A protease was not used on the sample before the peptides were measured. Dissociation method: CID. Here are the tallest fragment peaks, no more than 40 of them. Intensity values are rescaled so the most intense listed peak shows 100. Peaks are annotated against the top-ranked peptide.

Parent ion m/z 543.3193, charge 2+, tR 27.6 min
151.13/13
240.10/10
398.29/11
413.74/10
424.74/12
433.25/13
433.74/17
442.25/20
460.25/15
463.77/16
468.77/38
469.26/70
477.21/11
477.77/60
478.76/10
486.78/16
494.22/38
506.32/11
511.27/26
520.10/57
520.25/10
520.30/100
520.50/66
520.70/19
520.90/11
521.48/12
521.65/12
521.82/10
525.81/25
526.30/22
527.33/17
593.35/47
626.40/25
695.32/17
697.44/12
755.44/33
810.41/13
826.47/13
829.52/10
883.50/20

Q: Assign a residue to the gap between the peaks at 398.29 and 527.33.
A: Gap 129.04: glutamate (E), residue mass 129.04.

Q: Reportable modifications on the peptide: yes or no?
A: No.

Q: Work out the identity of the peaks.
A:
398.29  b3 +KRI
527.33  b4 +E
626.40  b5 +V
755.44  b6 +E
883.50  b7 +Q
442.25  b7^2
477.77  b8^2 +A
433.25  b7-H2O^2
433.74  b7-NH3^2
468.77  b8-H2O^2
469.26  b8-NH3^2

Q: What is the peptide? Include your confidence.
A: KRIEVEQAL
Confidence in the match: confident